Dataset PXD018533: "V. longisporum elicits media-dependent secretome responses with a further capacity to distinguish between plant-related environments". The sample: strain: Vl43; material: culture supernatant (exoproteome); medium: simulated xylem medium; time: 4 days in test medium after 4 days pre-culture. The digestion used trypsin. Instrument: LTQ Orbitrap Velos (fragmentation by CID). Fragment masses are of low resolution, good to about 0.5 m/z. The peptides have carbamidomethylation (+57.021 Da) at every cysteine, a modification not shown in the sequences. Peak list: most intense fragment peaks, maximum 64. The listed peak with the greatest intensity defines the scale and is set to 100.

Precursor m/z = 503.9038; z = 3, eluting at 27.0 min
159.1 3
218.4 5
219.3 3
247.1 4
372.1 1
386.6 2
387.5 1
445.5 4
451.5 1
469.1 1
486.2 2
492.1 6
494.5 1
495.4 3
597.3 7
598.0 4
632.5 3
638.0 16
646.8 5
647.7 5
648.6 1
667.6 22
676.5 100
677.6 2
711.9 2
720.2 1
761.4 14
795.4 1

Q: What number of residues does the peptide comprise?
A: It contains 13 residues.

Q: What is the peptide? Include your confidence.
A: SAGTYEEWRPDAK, confident, 99%

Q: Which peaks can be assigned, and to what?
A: 676.5 -> y11^2, 667.6 -> y11-18^2, 638.0 -> b11-18^2, 597.3 -> y9^2, 646.8 -> b11^2, 218.4 -> y2

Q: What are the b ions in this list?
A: b11.

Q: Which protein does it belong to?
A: alpha-galactosidase (BN1708_001584, A0A0G4L416), residues 100 to 112 (other genes whose proteins hold it: 1).

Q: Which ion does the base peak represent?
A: The peak at m/z 676.5 is y11^2: the last 11 residues (GTYEEWRPDAK), charge 2+.

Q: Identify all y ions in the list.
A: y2, y9 and y11.